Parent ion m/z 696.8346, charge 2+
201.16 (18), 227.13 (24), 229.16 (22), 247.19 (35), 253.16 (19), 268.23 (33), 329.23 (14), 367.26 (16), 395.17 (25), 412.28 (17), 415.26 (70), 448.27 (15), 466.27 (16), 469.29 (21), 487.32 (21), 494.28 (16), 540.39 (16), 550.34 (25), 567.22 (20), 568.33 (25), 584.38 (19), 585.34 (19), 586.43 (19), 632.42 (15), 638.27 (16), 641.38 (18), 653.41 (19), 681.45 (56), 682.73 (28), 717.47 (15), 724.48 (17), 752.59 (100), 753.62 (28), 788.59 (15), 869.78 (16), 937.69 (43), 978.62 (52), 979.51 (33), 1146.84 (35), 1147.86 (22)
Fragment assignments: y2 +VE at 247.19, y4 +PA at 415.26, y6 +PE at 641.38, b2 +HD at 253.16, b4 +ES at 469.29, b5 +V at 568.33, b6 +I at 681.45, b7 +A at 752.59, b9 +PE at 978.62, b11 +PA at 1146.84, y2-H2O at 229.16, b5-H2O at 550.34, a5 at 540.39, a6 at 653.41, a7 at 724.48, b7 isotope at 753.62, b9 isotope at 979.51, b11 isotope at 1147.86
Best candidate: HDESVIAPEPAVE
P(correct): 0.99
Molecular formula: C60H93N15O23 | Calculated mass: 1391.6569 Da | Share of listed intensity explained: 58% | Bonds covered: 7 of 12 | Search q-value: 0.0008 | Protein: Reticulon-like protein B1 (RTNLB1, Q9SUR3) | Protein positions: 7-19 | Stretches of unproven order: H1-D2, E3-S4, P8-E9, P10-A11, V12-E13

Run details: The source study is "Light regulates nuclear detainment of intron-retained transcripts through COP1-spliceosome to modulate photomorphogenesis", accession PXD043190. Source organism: Arabidopsis thaliana. Protein digestion was performed with trypsin. Precursors were fragmented using HCD; instrument: Orbitrap Fusion. Fragment masses are of low resolution, good to about 0.5 m/z.